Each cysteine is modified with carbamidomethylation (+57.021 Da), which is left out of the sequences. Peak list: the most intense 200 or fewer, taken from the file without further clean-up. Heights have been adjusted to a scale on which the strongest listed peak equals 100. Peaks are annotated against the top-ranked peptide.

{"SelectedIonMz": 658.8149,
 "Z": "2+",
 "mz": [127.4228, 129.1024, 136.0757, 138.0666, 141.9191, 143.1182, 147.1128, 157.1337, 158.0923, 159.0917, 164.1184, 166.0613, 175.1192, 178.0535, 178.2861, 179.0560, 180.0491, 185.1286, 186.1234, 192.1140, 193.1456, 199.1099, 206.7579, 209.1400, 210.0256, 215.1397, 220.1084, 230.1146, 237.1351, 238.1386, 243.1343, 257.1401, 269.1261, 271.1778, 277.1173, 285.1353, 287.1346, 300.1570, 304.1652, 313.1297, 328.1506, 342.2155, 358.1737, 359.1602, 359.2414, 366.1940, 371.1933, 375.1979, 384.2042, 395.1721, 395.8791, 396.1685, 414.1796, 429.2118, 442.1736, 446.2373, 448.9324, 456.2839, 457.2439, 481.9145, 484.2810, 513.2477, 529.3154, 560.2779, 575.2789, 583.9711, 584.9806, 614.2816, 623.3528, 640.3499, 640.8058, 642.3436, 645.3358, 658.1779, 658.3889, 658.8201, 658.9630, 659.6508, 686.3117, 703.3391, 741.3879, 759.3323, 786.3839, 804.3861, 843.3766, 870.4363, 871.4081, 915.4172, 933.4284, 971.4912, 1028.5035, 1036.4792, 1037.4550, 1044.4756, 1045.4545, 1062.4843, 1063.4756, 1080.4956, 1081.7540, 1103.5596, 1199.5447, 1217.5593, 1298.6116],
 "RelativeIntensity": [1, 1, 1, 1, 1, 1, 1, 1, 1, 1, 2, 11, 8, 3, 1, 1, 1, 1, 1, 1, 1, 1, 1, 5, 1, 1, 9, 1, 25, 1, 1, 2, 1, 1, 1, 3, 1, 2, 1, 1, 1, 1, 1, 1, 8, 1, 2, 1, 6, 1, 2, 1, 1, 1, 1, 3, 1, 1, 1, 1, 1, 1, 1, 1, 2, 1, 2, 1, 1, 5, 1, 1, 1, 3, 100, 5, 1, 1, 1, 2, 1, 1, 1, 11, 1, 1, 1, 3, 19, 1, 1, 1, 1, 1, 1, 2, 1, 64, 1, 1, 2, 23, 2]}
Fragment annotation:
m/z 175.1192: y1+
m/z 304.1652: y2+
m/z 375.1979: y3+
m/z 446.2373: y4+
m/z 575.2789: y5+
m/z 703.3391: y6+
m/z 804.3861: y7+
m/z 933.4284: y8+
m/z 1080.4956: y9+
m/z 1217.5593: y10+
m/z 237.1351: b2+
m/z 384.2042: b3+
m/z 513.2477: b4+
m/z 158.0923: y1-NH3+
m/z 287.1346: y2-NH3+
m/z 358.1737: y3-NH3+
m/z 429.2118: y4-NH3+
m/z 686.3117: y6-NH3+
m/z 915.4172: y8-H2O+
m/z 1062.4843: y9-H2O+
m/z 1199.5447: y10-H2O+
m/z 366.1940: b3-H2O+
m/z 209.1400: a2+
m/z 658.8201: precursor++
m/z 230.1146: int TQ
m/z 257.1401: int HF-CO
m/z 277.1173: int FE
m/z 285.1353: int HF
m/z 396.1685: int HFE-H2O
m/z 414.1796: int HFE
m/z 238.1386: b2+ isotope
Candidate peptides: {"VHFETQEAAER": "confident"}
Modified residues: none
Elemental formula: C56H85N17O20
Calculated monoisotopic mass: 1315.6157 Da
Bonds covered: 10 of 10
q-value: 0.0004
From protein: Polyadenylate-binding protein 1 (Pabpc1, P29341)
Position in protein: 143-153

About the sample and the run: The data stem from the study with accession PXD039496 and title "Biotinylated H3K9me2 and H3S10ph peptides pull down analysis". Sample: Mus musculus. Recorded for this sample: strain: EGFP-SSC cell line; material: spermatogonial stem cell lysate; treatment: H3S10ph peptide bait; time: 48 h differentiation co-culture; extract: biotin-streptavidin peptide pull-down, on-bead digest. Protease used: trypsin. The data come from Orbitrap Fusion Lumos. Processing: isotope clusters collapsed and converted to charge 1; other peaks left as measured.